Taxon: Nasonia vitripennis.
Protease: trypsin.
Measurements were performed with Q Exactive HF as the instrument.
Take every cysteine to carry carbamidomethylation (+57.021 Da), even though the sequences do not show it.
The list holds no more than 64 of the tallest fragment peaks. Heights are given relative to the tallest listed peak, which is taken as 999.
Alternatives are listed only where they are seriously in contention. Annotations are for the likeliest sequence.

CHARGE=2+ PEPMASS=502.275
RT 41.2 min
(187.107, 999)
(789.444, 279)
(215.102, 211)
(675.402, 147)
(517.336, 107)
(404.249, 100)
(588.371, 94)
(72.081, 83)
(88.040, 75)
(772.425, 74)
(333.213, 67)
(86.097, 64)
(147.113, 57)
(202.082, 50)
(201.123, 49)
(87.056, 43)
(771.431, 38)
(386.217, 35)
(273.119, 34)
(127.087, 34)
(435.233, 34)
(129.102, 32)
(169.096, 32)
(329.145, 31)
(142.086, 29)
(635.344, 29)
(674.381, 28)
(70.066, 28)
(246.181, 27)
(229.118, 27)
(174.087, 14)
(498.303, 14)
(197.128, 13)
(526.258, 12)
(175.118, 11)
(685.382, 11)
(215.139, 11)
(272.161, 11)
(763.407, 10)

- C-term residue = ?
  K, lysine.

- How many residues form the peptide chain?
  The peptide is 10 residues long.

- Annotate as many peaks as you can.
  147.113 (y1 +K) | 246.181 (y2 +V) | 333.213 (y3 +S) | 404.249 (y4 +A) | 517.336 (y5 +I) | 588.371 (y6 +A) | 675.402 (y7 +S) | 789.444 (y8 +N) | 215.102 (b2 +DV) | 329.145 (b3 +N) | 129.102 (y1-H2O) | 771.431 (y8-H2O) | 772.425 (y8-NH3) | 386.217 (y8-H2O(2+)) | 88.040 (a1) | 187.107 (a2) | 174.087 (internal-NS-CO) | 202.082 (internal-NS) | 272.161 (internal-SAI) | 273.119 (internal-NSA) | 72.081 (immonium V) | 86.097 (immonium L/I) | 87.056 (immonium N)

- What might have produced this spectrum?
  DVNSAIASVK (prob. 99%)

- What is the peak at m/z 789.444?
  Assignment for m/z 789.444: y8, i.e. the last 8 residues (NSAIASVK), charge 1+.

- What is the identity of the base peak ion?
  The ion a2 gives the peak at m/z 187.107; it corresponds to the first 2 residues (DV), charge 1+, minus CO.